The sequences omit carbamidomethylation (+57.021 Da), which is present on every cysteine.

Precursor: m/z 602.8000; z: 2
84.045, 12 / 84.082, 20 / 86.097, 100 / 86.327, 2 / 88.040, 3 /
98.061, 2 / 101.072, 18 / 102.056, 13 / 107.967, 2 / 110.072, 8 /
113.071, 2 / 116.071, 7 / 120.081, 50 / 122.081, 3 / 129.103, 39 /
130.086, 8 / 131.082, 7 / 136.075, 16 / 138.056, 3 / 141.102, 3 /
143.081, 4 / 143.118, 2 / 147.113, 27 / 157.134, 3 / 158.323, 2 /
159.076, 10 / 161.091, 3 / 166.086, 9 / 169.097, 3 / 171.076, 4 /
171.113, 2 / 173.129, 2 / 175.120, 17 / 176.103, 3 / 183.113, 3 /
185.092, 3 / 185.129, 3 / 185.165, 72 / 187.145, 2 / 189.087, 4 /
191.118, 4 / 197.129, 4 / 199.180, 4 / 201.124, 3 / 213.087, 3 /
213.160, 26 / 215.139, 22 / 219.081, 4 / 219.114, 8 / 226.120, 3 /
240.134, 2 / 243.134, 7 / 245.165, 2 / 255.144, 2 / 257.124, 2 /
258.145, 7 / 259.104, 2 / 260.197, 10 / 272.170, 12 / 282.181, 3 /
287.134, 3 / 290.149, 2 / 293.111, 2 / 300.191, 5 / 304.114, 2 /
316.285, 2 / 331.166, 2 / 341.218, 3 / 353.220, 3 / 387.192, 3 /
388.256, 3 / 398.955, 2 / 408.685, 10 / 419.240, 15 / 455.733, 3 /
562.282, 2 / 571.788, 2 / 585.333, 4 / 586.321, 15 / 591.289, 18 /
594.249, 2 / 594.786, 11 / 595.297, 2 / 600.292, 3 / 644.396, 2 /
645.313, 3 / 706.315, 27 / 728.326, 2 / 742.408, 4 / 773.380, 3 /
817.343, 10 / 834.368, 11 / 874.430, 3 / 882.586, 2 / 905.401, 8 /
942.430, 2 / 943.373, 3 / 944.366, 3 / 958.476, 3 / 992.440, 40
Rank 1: LVSAQN[Deamidated]GDFPR (prob. 0.99)
Mods: deamidation on N6; Theoretical neutral mass: 1203.5884 Da; Precursor error: -2.5 ppm; Intensity explained: 56%; Backbone bonds with an ion: 8 of 10; From protein: Beta-1,4-mannosyl-glycoprotein 4-beta-N-acetylglucosaminyltransferase (MGAT3, Q09327); Residues: 432-442; Taxon: Homo sapiens; Precursor neutral mass: 1203.585 Da; Order not fixed by the main ion series: L1-V2, G7-D8
Labelled peaks: immonium Q-NH3 (84.05), immonium L/I (86.10), immonium D (88.04), immonium Q (101.07), immonium F (120.08), internal SA-CO (131.08), internal SA (159.08), y1 (175.12), a2 (185.17), b2 (213.16), internal VSA-H2O (240.13), y2-NH3 (255.14), internal VSA (258.15), y2 (272.17), b3-H2O (282.18), internal SAQ (287.13), b3 (300.19), b4-H2O (353.22), y7-H2O++ (408.69), y3 (419.24), y5 (591.29), y6 (706.32), y7-NH3 (817.34), y7 (834.37), y8 (905.40), y9 (992.44)

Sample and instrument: The biological material was derived from Homo sapiens. The sample: material: erythroid cells differentiated from umbilical cord blood; fraction: SCX fraction 3; method: label-free, Q Exactive. Digestion: trypsin. Fragmented by HCD.